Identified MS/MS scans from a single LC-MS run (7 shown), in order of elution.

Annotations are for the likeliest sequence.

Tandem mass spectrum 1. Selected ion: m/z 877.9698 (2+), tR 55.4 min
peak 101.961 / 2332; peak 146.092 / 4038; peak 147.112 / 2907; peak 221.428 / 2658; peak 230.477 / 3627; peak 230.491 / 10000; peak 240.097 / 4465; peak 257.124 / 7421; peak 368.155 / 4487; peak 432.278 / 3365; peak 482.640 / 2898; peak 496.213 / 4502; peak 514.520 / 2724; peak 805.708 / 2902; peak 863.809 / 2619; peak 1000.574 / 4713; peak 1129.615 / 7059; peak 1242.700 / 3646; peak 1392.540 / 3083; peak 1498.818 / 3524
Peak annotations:
147.112: y1
432.278: y4
1000.574: y9
1129.615: y10
1242.700: y11
1498.818: y13
257.124: b2
240.097: b2-NH3
368.155: b3-NH3
496.213: b4-NH3
Candidates, best first:
- QQQQIEAQQQLLATK (very likely, 90%)
Calculated monoisotopic mass: 1753.9323 Da
Bonds covered: 6 of 14
From protein: Apoptosis-stimulating of p53 protein 2 (TP53BP2, Q13625)
Location: 138-152
Organism: Homo sapiens
Measured neutral mass: 1753.925 Da

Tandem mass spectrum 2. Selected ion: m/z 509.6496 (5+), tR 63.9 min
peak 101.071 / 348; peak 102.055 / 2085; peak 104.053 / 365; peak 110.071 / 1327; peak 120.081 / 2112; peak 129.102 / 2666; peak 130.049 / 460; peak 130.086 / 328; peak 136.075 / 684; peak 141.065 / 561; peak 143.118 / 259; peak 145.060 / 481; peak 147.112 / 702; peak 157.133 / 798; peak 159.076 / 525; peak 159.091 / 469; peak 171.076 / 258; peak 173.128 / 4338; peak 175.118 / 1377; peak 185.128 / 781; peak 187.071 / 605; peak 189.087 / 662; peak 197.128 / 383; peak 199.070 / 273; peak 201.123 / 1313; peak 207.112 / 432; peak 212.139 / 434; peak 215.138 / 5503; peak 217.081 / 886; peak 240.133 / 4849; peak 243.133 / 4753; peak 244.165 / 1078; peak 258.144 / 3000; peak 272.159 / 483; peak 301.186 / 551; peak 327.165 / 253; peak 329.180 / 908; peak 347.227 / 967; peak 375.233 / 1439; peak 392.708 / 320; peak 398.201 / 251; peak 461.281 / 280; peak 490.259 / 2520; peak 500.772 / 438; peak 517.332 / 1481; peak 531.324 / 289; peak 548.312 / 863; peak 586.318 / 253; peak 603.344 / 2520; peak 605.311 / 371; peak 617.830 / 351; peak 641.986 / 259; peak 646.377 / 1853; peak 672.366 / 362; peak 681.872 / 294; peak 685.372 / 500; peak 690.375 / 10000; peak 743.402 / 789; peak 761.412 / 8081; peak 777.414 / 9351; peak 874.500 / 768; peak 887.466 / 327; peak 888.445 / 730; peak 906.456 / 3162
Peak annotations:
175.118: y1
461.281: y4
548.312: y5
685.372: y6
887.466: y8
617.830: y11++
681.872: y12++
201.123: b2
272.159: b3
173.128: a2
244.165: a3
102.055: immonium E
110.071: immonium H
120.081: immonium F
136.075: immonium Y
Candidates, best first:
- SIADSEESEAYKSLFTTHSSAKR (very likely, 90%)
Calculated monoisotopic mass: 2543.2140 Da
Bonds covered: 9 of 22
From protein: Replication termination factor 2 (RTF2, Q9BY42)
Location: 268-290
Organism: Homo sapiens
Measured neutral mass: 2543.212 Da

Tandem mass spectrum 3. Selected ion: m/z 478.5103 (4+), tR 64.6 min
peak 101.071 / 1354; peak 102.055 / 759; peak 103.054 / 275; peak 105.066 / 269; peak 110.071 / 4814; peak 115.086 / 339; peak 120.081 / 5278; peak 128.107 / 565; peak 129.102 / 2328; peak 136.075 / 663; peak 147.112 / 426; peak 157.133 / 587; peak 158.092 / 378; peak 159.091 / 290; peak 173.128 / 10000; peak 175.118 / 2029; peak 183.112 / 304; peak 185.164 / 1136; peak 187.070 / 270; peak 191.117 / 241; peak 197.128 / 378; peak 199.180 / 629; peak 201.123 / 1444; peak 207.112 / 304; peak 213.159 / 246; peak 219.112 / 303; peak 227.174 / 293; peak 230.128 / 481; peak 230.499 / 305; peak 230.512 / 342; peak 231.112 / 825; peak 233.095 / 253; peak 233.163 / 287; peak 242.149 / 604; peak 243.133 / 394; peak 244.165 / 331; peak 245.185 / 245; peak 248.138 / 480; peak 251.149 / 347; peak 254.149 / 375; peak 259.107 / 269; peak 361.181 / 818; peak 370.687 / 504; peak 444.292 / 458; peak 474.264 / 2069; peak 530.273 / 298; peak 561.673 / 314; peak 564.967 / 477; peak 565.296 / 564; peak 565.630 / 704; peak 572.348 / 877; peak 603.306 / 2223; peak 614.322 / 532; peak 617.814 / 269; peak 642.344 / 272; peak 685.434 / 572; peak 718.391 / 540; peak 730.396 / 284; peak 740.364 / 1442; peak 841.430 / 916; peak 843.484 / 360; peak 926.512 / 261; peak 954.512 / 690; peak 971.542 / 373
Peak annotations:
175.118: y1
361.181: y3
474.264: y4
603.306: y5
740.364: y6
370.687: y6++
718.391: y12++
201.123: b2
158.092: y1-NH3
617.814: y10-NH3++
183.112: b2-H2O
926.512: b8-H2O
173.128: a2
187.070: int. GE
191.117: int. FA-CO
219.112: int. FA
242.149: int. IQ
243.133: int. EI
251.149: int. LH
101.071: immonium Q
102.055: immonium E
110.071: immonium H
120.081: immonium F
Candidates, best first:
- SIQFALRQNLHEIGER (very likely, 90%)
Calculated monoisotopic mass: 1910.0122 Da
Bonds covered: 7 of 15
From protein: Isoform 2 of Periphilin-1 (PPHLN1, Q8NEY8-2)
Location: 336-351
Organism: Homo sapiens
Measured neutral mass: 1910.012 Da

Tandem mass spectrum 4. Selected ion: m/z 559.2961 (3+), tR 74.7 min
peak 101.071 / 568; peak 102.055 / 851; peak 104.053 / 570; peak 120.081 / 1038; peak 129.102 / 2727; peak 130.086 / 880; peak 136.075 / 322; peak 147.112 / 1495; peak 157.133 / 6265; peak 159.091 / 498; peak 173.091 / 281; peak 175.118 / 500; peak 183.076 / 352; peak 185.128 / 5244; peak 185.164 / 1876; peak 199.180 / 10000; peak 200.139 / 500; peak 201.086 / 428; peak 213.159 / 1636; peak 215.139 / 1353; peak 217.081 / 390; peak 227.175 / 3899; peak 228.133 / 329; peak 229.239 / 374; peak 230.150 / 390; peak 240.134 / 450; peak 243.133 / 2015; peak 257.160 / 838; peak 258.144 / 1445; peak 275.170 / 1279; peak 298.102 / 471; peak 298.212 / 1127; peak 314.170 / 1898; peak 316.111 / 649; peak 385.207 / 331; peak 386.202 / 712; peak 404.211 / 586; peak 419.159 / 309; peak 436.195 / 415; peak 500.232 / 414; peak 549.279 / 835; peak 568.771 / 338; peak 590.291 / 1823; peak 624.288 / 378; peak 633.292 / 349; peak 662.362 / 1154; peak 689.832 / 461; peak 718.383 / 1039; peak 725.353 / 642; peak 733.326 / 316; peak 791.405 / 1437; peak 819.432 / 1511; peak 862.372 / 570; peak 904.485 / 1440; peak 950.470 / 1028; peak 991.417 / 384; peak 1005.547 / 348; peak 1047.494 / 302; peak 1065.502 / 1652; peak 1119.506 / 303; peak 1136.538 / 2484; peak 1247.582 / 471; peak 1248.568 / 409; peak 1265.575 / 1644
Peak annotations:
147.112: y1
275.170: y2
404.211: y3
590.291: y4
718.383: y5
819.432: y6
950.470: y7
1065.502: y8
1136.538: y9
568.771: y9++
1265.575: y10
633.292: y10++
689.832: y11++
725.353: y12++
227.175: b2
298.212: b3
129.102: y1-H2O
130.086: y1-NH3
257.160: y2-H2O
258.144: y2-NH3
386.202: y3-H2O
1047.494: y8-H2O
1119.506: y9-NH3
624.288: y10-H2O++
199.180: a2
157.133: int. LA-CO
173.091: int. EA-CO
183.076: int. EA-H2O
185.128: int. LA
201.086: int. EA
215.139: int. LE-CO
230.150: int. TK
243.133: int. LE
298.102: int. EAD-H2O
314.170: int. ALE
316.111: int. EAD
385.207: int. ALEA
419.159: int. ADMT
101.071: immonium Q
102.055: immonium E
104.053: immonium M
159.091: immonium W
Candidates, best first:
- ILALEADMTKWEQK (near certain, 99%)
Calculated monoisotopic mass: 1674.8651 Da
Bonds covered: 12 of 13
Measured neutral mass: 1674.866 Da

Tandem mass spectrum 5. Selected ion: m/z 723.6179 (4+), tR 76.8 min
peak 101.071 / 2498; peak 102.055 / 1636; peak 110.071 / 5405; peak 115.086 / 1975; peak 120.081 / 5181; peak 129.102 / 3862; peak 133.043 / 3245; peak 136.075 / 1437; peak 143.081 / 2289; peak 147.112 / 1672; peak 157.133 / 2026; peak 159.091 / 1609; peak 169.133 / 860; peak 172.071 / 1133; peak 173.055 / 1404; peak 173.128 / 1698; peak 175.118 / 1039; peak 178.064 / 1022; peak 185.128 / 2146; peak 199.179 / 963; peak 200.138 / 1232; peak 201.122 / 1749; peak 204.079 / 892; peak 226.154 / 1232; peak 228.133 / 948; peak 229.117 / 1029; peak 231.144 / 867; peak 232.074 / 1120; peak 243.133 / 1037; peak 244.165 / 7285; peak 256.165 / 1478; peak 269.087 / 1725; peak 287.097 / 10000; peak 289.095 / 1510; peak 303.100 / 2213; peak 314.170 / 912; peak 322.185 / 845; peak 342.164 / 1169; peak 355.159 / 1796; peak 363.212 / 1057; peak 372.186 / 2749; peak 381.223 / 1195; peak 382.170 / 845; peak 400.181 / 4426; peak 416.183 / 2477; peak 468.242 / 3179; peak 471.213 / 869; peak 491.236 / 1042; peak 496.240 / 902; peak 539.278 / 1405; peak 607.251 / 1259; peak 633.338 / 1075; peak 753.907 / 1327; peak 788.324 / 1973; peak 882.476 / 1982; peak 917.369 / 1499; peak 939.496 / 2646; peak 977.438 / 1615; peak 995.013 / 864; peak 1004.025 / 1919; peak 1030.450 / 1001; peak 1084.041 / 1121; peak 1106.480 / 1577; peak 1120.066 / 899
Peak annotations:
147.112: y1
244.165: y2
381.223: y3
633.338: y10++
753.907: y12++
882.476: y15++
939.496: y16++
173.055: b2
287.097: b3
400.181: b4
129.102: y1-H2O
226.154: y2-H2O
363.212: y3-H2O
995.013: y17-NH3++
269.087: b3-H2O
382.170: b4-H2O
496.240: b5-NH3
372.186: a4
256.165: int. IAA
101.071: immonium Q
110.071: immonium H
133.043: immonium C(cam)
159.091: immonium W
Candidates, best first:
- DGNLIAAAC(+57.02)QNGSIQIWDRNLTVHPK (very likely, 90%)
Calculated monoisotopic mass: 2890.4508 Da
Bonds covered: 10 of 25
From protein: WD repeat-containing protein 70 (WDR70, Q9NW82)
Location: 343-368
Organism: Homo sapiens
Measured neutral mass: 2890.442 Da

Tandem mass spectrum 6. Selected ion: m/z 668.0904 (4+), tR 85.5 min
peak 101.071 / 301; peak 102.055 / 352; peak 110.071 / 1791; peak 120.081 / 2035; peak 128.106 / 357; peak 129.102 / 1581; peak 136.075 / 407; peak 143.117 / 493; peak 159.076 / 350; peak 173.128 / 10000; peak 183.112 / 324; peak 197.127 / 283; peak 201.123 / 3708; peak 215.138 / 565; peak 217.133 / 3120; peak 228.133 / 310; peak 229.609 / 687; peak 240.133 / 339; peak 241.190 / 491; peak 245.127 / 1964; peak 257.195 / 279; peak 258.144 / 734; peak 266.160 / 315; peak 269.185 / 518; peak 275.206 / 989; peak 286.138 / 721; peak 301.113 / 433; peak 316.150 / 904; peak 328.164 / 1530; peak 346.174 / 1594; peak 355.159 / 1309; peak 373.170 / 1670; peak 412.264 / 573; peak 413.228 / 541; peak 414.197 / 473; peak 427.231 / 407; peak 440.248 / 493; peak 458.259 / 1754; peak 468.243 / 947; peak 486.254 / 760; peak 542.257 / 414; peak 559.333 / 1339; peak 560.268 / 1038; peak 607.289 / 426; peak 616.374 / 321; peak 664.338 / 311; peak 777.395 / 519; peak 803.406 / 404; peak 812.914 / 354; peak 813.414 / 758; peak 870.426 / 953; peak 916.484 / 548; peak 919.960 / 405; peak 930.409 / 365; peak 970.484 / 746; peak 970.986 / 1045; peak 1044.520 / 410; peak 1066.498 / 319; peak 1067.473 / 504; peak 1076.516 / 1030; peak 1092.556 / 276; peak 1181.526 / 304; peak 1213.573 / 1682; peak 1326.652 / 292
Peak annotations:
275.206: y2
412.264: y3
559.333: y4
803.406: y6
916.484: y7
1076.516: y8
1213.573: y9
607.289: y9++
1326.652: y10
777.395: y13++
812.914: y14++
870.426: y15++
919.960: y16++
970.484: y17++
201.123: b2
316.150: b3
373.170: b4
486.254: b5
129.102: y1-H2O
257.195: y2-H2O
183.112: b2-H2O
355.159: b4-H2O
468.243: b5-H2O
813.414: b8-H2O
173.128: a2
458.259: a5
217.133: int. PF-CO
228.133: int. GGL
245.127: int. PF
266.160: int. HK
286.138: int. LDG
301.113: int. DAGG
328.164: int. PFT-H2O
346.174: int. PFT
413.228: int. FHK
560.268: int. PFTVD
102.055: immonium E
110.071: immonium H
120.081: immonium F
970.986: y17++ M+1
Candidates, best first:
- SLDGIPFTVDAGGLIHC(+57.02)IEDFHKK (near certain, 99%)
Calculated monoisotopic mass: 2668.3319 Da
Bonds covered: 17 of 23
From protein: Lipoma-preferred partner (LPP, Q93052)
Location: 508-531
Organism: Homo sapiens
Measured neutral mass: 2668.332 Da

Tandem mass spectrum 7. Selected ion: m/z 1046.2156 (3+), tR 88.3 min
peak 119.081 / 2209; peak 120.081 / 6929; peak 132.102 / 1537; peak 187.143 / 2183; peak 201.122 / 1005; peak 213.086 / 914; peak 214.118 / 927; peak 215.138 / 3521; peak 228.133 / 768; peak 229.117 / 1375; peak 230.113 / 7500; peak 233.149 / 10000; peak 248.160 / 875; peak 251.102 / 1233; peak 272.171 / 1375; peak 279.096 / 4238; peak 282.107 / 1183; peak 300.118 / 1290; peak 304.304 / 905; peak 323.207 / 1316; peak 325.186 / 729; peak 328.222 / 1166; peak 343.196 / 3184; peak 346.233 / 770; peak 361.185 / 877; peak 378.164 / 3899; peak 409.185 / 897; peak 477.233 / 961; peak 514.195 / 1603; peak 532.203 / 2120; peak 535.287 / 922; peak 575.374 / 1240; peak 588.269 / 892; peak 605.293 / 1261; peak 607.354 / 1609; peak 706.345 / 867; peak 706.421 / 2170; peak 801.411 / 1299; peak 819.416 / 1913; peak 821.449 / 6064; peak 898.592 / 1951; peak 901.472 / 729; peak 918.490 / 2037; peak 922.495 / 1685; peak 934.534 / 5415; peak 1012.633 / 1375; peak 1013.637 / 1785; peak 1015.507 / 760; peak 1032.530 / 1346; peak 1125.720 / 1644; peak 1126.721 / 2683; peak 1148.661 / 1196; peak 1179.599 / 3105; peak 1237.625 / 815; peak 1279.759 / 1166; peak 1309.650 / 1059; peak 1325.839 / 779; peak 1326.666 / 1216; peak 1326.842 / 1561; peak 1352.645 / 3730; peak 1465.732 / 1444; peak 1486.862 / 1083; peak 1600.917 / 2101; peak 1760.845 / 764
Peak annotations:
132.102: y1
233.149: y2
346.233: y3
1279.759: y12
230.113: b2
343.196: b3
605.293: b5
706.345: b6
819.416: b7
918.490: b8
1032.530: b9
1179.599: b10
1326.666: b11
215.138: y2-H2O
328.222: y3-H2O
213.086: b2-NH3
325.186: b3-H2O
588.269: b5-NH3
801.411: b7-H2O
1015.507: b9-NH3
1309.650: b11-NH3
201.122: int. DL-CO
214.118: int. VN
228.133: int. NL
229.117: int. DL
282.107: int. PDS-H2O
300.118: int. PDS
323.207: int. PPK
361.185: int. VNF
409.185: int. NFF
477.233: int. LFDT
532.203: int. PDSMT
607.354: int. PPKGNL
120.081: immonium F
Candidates, best first:
- TQLFDTLVNFFPDSMTPPKGNLVDLITL (very likely, 90%)
Calculated monoisotopic mass: 3135.6202 Da
Bonds covered: 13 of 27
From protein: Muskelin (MKLN1, Q9UL63)
Location: 708-735
Organism: Homo sapiens
Measured neutral mass: 3135.625 Da

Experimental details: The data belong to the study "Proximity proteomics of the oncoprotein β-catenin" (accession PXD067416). This sample is of Homo sapiens origin. Recorded for this sample: strain: HEK293T; material: cells, streptavidin pull-down of biotinylated proteins; treatment: biotin; dose: 500 µM biotin; time: 3 h biotin labelling; medium: DMEM with 10% fetal bovine serum. Enzyme used for proteolysis: trypsin. Precursors were fragmented using HCD; instrument: LTQ Orbitrap Velos.